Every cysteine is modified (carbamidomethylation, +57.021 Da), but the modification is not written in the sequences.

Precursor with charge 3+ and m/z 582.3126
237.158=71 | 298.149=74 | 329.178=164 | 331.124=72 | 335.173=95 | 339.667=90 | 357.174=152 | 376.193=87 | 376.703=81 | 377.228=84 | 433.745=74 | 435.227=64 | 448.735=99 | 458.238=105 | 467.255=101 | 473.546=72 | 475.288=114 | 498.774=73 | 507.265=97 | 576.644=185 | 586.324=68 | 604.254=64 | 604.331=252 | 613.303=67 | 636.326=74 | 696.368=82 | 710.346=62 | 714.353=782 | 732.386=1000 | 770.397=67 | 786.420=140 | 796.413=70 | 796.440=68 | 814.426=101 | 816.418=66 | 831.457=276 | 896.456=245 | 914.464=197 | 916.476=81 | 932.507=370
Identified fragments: 475.288: y5+ | 604.331: y6+ +E | 732.386: y7+ +Q | 831.457: y8+ +V | 932.507: y9+ +T | 816.418: y15++ | 613.303: b5+ | 714.353: b6+ +T | 914.464: b8+ +VT | 507.265: b9++ +V | 586.324: y6-H2O+ | 814.426: y8-NH3+ | 458.238: y9-NH3++ | 298.149: b5-H2O++ | 896.456: b8-H2O+ | 448.735: b8-H2O++ | 331.124: int. NDT | 357.174: int. VQE
Candidate sequences:
#1 INRNDTVTVQEVATGK: confident
Modifications: none; Chemical formula: C72H125N23O27; Calculated monoisotopic mass: 1743.9115 Da; Precursor mass error: +2.5 ppm; Matched intensity: 68%; Cleavages seen: 8 of 15; Organism: Flavobacterium johnsoniae

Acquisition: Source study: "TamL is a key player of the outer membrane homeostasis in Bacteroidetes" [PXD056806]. organism=Flavobacterium johnsoniae. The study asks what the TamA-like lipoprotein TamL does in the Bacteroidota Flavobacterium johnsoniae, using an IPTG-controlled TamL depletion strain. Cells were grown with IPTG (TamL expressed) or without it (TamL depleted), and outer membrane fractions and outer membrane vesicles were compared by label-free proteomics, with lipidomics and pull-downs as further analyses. The sample: medium: CYE medium. Cleaved with trypsin. The spectra were recorded on timsTOF Pro.